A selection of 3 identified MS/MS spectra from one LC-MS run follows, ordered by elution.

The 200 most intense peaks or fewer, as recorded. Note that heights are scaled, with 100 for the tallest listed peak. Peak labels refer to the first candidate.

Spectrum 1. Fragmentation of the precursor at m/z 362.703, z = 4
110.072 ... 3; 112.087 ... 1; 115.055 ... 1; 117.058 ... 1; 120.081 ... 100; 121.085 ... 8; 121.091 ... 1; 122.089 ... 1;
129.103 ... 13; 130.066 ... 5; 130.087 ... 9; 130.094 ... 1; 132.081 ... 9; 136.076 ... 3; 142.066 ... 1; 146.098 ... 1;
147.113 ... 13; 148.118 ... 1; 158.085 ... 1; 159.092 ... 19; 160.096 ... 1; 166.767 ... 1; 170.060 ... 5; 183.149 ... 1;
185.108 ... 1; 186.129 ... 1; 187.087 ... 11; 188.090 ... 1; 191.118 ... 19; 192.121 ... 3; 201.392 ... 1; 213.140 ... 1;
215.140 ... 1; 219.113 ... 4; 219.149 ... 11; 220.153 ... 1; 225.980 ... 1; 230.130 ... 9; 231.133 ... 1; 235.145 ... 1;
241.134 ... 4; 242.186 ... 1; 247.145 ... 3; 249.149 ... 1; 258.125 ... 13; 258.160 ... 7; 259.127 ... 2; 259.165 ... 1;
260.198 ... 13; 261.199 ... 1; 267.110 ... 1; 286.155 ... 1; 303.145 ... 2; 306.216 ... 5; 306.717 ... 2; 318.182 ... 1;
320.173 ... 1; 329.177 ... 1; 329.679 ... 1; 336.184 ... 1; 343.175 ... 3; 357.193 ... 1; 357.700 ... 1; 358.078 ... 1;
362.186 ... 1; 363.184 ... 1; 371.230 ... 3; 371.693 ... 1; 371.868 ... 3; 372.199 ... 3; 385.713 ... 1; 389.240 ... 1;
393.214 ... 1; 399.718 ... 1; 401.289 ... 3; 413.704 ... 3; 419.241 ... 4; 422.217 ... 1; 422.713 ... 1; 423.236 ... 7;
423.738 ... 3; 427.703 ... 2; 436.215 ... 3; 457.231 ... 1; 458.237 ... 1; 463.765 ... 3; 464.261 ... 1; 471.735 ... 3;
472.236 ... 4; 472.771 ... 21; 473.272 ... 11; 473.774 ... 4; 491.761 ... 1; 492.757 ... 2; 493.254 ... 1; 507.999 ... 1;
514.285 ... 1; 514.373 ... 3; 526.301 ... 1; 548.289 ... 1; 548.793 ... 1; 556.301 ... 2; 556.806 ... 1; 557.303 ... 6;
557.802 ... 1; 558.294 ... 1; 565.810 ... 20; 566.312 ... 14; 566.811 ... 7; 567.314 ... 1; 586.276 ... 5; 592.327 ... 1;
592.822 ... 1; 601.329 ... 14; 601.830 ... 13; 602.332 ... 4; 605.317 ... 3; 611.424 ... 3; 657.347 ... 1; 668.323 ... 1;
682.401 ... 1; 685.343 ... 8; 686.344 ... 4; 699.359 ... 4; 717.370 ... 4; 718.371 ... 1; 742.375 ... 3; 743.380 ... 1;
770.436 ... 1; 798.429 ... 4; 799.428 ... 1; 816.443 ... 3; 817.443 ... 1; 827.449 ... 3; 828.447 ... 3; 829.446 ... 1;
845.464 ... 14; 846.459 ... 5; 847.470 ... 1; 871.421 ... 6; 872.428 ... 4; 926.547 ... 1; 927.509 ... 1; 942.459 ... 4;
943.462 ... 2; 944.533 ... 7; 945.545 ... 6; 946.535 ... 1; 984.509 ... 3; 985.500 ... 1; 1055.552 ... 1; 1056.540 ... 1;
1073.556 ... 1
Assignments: 147.113 (y1 +K), 260.198 (y2 +L), 389.240 (y3 +E), 526.301 (y4 +H), 682.401 (y5 +R), 845.464 (y6 +Y), 423.236 (y6^2), 944.533 (y7 +V), 472.771 (y7^2), 565.810 (y8^2 +W), 601.329 (y9^2 +A), 247.145 (b2 +VF), 318.182 (b3 +A), 129.103 (y1-H2O), 130.087 (y1-NH3), 242.186 (y2-H2O), 371.230 (y3-H2O), 827.449 (y6-H2O), 927.509 (y7-NH3), 463.765 (y7-H2O^2), 464.261 (y7-NH3^2), 592.327 (y9-H2O^2), 219.149 (a2), 191.118 (internal FA-CO), 219.113 (internal FA), 230.130 (internal AW-CO), 258.125 (internal AW), 258.160 (internal WV-CO), 267.110 (internal HE), 286.155 (internal WV), 320.173 (internal YR), 357.193 (internal AWV), 419.241 (internal VYR), 457.231 (internal YRH), 556.301 (internal VYRH), 586.276 (internal YRHE), 605.317 (internal WVYR), 110.072 (imm. H), 112.087 (imm. R-NH3), 120.081 (imm. F), 136.076 (imm. Y), 159.092 (imm. W), 121.085 (imm. F 13C), 122.089 (imm. F 13C2), 148.118 (y1 13C), 160.096 (imm. W 13C), 192.121 (internal FA-CO 13C), 220.153 (a2 13C), 231.133 (internal AW-CO 13C), 259.127 (internal AW 13C), 259.165 (internal WV-CO 13C), 261.199 (y2 13C), 423.738 (y6^2 13C), 473.272 (y7^2 13C), 473.774 (y7^2 13C2), 566.312 (y8^2 13C), 566.811 (y8^2 13C2), 567.314 (y8^2 13C3), 601.830 (y9^2 13C), 602.332 (y9^2 13C2), 846.459 (y6 13C), 847.470 (y6 13C2), 945.545 (y7 13C)
Leading candidate: VFAWVYRHELK, 99%

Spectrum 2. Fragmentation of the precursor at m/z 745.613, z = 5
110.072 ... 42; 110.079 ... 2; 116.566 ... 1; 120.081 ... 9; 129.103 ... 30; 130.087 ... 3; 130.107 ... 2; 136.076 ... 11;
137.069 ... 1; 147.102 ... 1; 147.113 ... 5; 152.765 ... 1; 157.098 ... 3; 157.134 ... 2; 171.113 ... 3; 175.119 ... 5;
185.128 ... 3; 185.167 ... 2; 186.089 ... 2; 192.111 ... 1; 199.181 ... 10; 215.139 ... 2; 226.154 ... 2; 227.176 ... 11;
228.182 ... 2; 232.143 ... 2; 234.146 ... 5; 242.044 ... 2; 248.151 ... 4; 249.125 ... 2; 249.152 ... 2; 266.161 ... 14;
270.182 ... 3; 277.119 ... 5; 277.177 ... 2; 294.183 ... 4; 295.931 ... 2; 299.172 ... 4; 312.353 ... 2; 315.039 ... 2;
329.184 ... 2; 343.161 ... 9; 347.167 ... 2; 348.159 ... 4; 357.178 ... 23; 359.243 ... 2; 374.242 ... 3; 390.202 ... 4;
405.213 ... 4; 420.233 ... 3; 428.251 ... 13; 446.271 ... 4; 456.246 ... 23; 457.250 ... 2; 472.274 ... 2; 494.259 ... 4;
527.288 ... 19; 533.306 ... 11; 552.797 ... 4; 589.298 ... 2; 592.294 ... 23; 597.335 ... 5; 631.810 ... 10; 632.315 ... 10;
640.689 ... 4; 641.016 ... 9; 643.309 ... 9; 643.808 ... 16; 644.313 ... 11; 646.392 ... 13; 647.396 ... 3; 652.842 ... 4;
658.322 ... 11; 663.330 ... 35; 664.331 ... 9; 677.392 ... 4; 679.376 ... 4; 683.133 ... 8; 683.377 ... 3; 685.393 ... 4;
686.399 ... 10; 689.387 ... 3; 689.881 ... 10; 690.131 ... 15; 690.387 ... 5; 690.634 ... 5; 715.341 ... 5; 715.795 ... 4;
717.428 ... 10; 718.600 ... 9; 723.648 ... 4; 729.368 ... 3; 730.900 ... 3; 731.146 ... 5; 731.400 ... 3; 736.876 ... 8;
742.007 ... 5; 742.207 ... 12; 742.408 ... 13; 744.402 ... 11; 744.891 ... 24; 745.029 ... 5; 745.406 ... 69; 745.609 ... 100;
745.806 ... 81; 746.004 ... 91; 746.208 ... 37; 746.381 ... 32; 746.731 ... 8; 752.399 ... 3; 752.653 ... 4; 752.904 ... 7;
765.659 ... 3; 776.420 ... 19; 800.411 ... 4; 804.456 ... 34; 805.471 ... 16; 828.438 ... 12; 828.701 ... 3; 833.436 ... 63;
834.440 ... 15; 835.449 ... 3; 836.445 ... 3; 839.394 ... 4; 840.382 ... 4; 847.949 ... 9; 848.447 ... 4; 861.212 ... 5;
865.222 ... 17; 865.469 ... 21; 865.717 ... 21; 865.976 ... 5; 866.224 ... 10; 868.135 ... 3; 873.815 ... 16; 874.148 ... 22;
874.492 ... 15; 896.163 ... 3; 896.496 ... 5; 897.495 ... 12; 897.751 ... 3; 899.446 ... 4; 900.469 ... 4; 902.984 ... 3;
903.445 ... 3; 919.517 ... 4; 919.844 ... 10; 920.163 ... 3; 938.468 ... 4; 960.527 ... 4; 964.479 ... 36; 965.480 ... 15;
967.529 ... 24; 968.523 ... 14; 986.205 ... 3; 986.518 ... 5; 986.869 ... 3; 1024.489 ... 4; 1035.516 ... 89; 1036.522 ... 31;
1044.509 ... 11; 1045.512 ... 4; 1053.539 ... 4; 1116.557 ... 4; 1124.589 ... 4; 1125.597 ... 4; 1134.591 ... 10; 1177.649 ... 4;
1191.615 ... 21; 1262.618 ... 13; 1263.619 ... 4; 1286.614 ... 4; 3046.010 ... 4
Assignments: 175.119 (y1 +R), 359.243 (y3 +LA), 446.271 (y4 +S), 533.306 (y5 +S), 646.392 (y6 +L), 717.428 (y7 +A), 804.456 (y8 +S), 967.529 (y9 +Y), 552.797 (y10^2 +H), 652.842 (y12^2 +SL), 847.949 (y16^2), 960.527 (y18^2 +PK), 640.689 (y18^3), 683.377 (y19^3 +K), 266.161 (b2 +HK), 873.815 (b24^3), 919.517 (b25^3 +H), 902.984 (y17-H2O^2), 248.151 (b2-H2O), 742.007 (p-NH3^5), 745.406 (p^5), 390.202 (internal FEL), 405.213 (internal KFE), 110.072 (imm. H), 120.081 (imm. F), 136.076 (imm. Y), 249.152 (b2-H2O 13C), 647.396 (y6 13C), 742.207 (p-NH3^5 13C), 742.408 (p-NH3^5 13C2), 745.609 (p^5 13C), 745.806 (p^5 13C2), 746.004 (p^5 13C3), 848.447 (y16^2 13C), 874.148 (b24^3 13C), 919.844 (b25^3 13C), 968.523 (y9 13C)
Leading candidate: HKFELLAEAPPRQASKPKGYAVSLHYSALSSLAR isolated at M+1, 85%

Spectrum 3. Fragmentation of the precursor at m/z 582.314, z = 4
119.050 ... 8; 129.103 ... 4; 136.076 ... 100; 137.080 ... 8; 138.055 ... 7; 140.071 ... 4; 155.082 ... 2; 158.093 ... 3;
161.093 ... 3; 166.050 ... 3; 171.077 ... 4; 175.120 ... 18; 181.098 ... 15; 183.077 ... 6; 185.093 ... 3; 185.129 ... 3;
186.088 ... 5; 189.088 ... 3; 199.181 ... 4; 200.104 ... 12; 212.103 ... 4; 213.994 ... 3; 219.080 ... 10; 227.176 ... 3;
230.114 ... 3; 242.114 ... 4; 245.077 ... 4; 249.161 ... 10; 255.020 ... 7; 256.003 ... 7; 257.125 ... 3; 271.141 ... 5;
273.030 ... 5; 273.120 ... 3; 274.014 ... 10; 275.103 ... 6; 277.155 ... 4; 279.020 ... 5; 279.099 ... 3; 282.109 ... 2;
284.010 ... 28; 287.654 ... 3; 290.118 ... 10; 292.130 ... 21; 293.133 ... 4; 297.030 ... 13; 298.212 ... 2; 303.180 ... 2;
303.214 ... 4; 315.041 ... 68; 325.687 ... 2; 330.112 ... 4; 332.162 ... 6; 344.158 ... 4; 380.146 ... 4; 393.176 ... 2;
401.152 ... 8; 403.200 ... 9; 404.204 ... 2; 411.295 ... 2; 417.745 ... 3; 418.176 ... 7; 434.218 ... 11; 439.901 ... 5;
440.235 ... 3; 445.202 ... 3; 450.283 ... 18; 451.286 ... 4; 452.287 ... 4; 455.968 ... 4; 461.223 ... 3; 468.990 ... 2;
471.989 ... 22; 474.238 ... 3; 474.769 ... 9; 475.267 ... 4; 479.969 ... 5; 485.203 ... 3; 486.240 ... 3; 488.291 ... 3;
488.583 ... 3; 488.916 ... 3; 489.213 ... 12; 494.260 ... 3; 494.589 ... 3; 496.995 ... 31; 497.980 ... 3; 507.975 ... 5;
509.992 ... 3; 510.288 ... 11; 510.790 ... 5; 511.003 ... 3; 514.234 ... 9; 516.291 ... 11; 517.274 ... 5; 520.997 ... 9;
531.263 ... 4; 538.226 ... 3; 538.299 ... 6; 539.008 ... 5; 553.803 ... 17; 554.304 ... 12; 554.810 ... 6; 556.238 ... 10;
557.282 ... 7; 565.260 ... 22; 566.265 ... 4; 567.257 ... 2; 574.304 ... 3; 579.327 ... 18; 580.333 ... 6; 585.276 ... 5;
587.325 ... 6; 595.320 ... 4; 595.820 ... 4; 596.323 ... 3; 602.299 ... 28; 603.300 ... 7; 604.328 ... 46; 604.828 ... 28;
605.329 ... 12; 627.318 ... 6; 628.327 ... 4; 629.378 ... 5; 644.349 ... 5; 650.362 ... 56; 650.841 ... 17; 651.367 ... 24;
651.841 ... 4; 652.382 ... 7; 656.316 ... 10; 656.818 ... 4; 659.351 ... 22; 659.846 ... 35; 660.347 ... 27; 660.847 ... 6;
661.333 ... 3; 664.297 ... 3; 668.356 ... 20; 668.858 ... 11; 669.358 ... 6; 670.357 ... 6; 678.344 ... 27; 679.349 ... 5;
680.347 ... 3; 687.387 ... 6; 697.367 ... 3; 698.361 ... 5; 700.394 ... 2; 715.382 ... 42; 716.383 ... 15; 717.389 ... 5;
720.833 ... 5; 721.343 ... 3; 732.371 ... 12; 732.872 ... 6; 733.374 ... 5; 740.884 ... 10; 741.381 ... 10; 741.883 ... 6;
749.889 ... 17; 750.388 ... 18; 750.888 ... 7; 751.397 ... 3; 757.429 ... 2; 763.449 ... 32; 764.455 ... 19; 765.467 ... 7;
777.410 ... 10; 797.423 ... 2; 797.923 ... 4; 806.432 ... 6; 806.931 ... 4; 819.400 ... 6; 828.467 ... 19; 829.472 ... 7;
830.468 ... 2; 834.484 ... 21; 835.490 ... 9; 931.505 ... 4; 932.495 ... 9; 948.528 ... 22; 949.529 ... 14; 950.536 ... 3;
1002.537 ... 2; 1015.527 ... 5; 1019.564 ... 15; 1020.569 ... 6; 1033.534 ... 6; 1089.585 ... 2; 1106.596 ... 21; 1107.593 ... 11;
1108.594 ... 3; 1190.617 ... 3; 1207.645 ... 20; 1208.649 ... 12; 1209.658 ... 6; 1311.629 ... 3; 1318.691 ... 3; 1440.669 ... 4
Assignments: 175.120 (y1 +R), 303.214 (y2 +K), 450.283 (y3 +F), 579.327 (y4 +E), 650.362 (y5 +A), 325.687 (y5^2), 763.449 (y6 +L), 834.484 (y7 +A), 417.745 (y7^2), 948.528 (y8 +N), 474.769 (y8^2), 1019.564 (y9 +A), 510.288 (y9^2), 1106.596 (y10 +S), 553.803 (y10^2), 1207.645 (y11 +T), 604.328 (y11^2), 668.356 (y12^2 +Q), 749.889 (y13^2 +Y), 806.432 (y14^2 +L), 200.104 (b2 +AQ), 271.141 (b3 +A), 418.176 (b4 +M[+15.9949]), 489.213 (b5 +A), 602.299 (b6 +L), 715.382 (b7 +L), 828.467 (b8 +L), 158.093 (y1-NH3), 931.505 (y8-NH3), 1002.537 (y9-NH3), 1190.617 (y11-NH3), 595.320 (y11-H2O^2), 595.820 (y11-NH3^2), 659.351 (y12-H2O^2), 659.846 (y12-NH3^2), 740.884 (y13-H2O^2), 797.423 (y14-H2O^2), 797.923 (y14-NH3^2), 183.077 (b2-NH3), 401.152 (b4-NH3), 538.299 (b6-CH4SO), 585.276 (b6-NH3), 697.367 (b7-H2O), 698.361 (b7-NH3), 461.223 (a5), 574.304 (a6), 687.387 (a7), 161.093 (internal TS-CO), 171.077 (internal TS-H2O), 185.129 (internal AL), 186.088 (internal AN), 189.088 (internal TS), 199.181 (internal LL-CO), 212.103 (internal QT-H2O), 219.080 (internal AM[+15.9949]), 227.176 (internal LL), 230.114 (internal QT), 249.161 (internal LY-CO), 257.125 (internal ANA), 273.120 (internal SAN), 277.155 (internal LY), 290.118 (internal AM[+15.9949]A), 292.130 (internal YQ), 298.212 (internal ALL), 332.162 (internal M[+15.9949]AL), 344.158 (internal SANA), 393.176 (internal YQT), 403.200 (internal AM[+15.9949]AL), 411.295 (internal ALLL), 136.076 (imm. Y), 137.080 (imm. Y 13C), 293.133 (internal YQ 13C), 404.204 (internal AM[+15.9949]AL 13C), 451.286 (y3 13C), 475.267 (y8^2 13C), 510.790 (y9^2 13C), 554.304 (y10^2 13C), 554.810 (y10^2 13C2), 580.333 (y4 13C), 596.323 (y11-NH3^2 13C), 603.300 (b6 13C), 604.828 (y11^2 13C), 605.329 (y11^2 13C2), 651.367 (y5 13C), 660.347 (y12-NH3^2 13C), 660.847 (y12-NH3^2 13C2), 668.858 (y12^2 13C), 669.358 (y12^2 13C2), 716.383 (b7 13C), 717.389 (b7 13C2), 741.381 (y13-H2O^2 13C), 741.883 (y13-H2O^2 13C2), 750.388 (y13^2 13C), 750.888 (y13^2 13C2), 764.455 (y6 13C), 806.931 (y14^2 13C), 829.472 (b8 13C), 830.468 (b8 13C2), 835.490 (y7 13C), 949.529 (y8 13C), 950.536 (y8 13C2), 1020.569 (y9 13C), 1107.593 (y10 13C), 1108.594 (y10 13C2), 1208.649 (y11 13C), 1209.658 (y11 13C2)
Leading candidate: AQAM[+15.9949]ALLLYQTSANALAEFKR, 99%

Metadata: Biological source: Homo sapiens. Peptides were generated by digestion with trypsin. Fragmented by HCD.